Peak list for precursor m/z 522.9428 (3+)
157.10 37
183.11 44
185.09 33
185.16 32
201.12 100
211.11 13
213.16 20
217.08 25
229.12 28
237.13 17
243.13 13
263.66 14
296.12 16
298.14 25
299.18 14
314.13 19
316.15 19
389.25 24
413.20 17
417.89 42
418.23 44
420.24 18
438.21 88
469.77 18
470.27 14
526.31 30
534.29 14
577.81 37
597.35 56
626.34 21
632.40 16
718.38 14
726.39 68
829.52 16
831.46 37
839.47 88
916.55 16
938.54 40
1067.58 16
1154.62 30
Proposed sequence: EVSPSEVLEAHITR
Match confidence: 99%
Mods: none | Chemical formula: C67H111N19O24 | Calculated monoisotopic mass: 1565.8049 Da | Precursor error: +1.0 ppm | Protein match: Amidase (B9G79_05750, A0A1Z3N6M9) | Protein's organism: Bdellovibrio bacteriovorus
Interpreted peaks:
- int(SP-CO), 157.10
- int(SP), 185.09
- int(VL-CO), 185.16
- a2, 201.12
- b2-H2O, 211.11
- int(VL), 213.16
- int(SE), 217.08
- b2, 229.12
- int(LE), 243.13
- y4²⁺, 263.66
- int(PSE-H2O), 296.12
- b3-H2O, 298.14
- y5²⁺, 299.18
- int(PSE), 314.13
- b3, 316.15
- y3, 389.25
- b4, 413.20
- y11³⁺, 417.89
- y11³⁺ 13C, 418.23
- y7²⁺, 420.24
- y8²⁺, 469.77
- y4, 526.31
- y9²⁺, 534.29
- y10²⁺, 577.81
- y5, 597.35
- y11²⁺, 626.34
- y6, 726.39
- y7, 839.47
- y8, 938.54
- y9, 1067.58
- y10, 1154.62

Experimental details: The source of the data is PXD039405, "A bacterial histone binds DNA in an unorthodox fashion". Recorded for this sample: organism: Bdellovibrio bacteriovorus; material: cells; extract: whole cell extract; method: Q Exactive, HCD, 120 min gradient. The sample was digested using trypsin. Note that fragmentation was by HCD.